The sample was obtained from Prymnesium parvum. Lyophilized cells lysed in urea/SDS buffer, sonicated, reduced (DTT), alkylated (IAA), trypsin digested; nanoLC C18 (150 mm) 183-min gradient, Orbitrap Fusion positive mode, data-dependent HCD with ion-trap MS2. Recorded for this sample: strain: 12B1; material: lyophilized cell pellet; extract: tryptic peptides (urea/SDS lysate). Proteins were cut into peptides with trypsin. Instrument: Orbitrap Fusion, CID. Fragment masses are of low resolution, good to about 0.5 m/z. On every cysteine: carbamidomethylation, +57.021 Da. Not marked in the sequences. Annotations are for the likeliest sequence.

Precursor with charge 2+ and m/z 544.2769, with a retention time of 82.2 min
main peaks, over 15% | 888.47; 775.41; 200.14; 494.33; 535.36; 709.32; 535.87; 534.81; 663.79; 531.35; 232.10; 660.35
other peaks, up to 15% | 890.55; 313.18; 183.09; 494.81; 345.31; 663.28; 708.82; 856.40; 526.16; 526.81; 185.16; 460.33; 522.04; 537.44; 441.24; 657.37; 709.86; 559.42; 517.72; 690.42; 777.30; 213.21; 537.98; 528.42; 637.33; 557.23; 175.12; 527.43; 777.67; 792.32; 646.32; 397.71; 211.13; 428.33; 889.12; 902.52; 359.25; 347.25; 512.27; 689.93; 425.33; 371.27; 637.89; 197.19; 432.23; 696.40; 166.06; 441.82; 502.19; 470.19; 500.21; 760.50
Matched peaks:
* 175.12 = y1
* 232.10 = y2
* 345.31 = y3
* 531.35 = y4
* 660.35 = y5
* 775.41 = y6
* 888.47 = y7
* 200.14 = b2
* 313.18 = b3
* 428.33 = b4
* 557.23 = b5
* 856.40 = b7
* 183.09 = b2-NH3
* 535.36 = precursor-H2O++
Candidate: AQLDEWLGR 0.99
Mods: none
Chemical formula: C48H74N14O15
Calculated monoisotopic mass: 1086.5458 Da
Precursor error: -6.0 ppm
From protein: ABC transporter domain-containing protein (AB1Y20_000011, A0AB34K776)
Protein positions: 617-625